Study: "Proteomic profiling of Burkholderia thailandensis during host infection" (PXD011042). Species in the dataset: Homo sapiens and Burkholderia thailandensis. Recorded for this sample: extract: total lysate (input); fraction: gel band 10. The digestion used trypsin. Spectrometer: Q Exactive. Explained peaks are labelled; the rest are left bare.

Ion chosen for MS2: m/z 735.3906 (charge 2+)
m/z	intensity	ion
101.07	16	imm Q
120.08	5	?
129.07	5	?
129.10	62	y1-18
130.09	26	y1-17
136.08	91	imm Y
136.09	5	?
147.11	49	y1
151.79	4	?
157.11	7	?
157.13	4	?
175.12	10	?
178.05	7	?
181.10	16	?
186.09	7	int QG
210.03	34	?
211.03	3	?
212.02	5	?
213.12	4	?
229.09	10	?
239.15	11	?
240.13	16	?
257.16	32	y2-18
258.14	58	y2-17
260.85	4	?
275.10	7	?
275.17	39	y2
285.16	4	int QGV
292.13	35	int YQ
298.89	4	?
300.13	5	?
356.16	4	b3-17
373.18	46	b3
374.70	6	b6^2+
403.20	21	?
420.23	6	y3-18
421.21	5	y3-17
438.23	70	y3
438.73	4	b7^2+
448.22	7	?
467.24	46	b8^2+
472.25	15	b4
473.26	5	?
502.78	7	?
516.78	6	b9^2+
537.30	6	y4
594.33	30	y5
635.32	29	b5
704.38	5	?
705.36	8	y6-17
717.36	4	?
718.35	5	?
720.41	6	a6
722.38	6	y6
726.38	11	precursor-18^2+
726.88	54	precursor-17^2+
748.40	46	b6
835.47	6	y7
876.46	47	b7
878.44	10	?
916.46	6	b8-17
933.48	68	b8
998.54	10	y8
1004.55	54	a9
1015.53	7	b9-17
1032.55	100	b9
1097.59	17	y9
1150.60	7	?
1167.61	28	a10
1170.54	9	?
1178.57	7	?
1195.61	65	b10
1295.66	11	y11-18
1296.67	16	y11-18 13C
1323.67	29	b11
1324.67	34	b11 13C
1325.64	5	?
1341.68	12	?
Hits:
1) RTDVYLQGVYQK (high)
Calculated mass: 1468.7674 Da
Precursor error: -0.5 ppm
Share of listed intensity explained: 83%
Bond coverage: 9 of 11
Protein match: Gram-negative porin family protein (C7S16_1686, A0AAW9D3M1)
Species: Burkholderia thailandensis
Observed mass: 1468.767 Da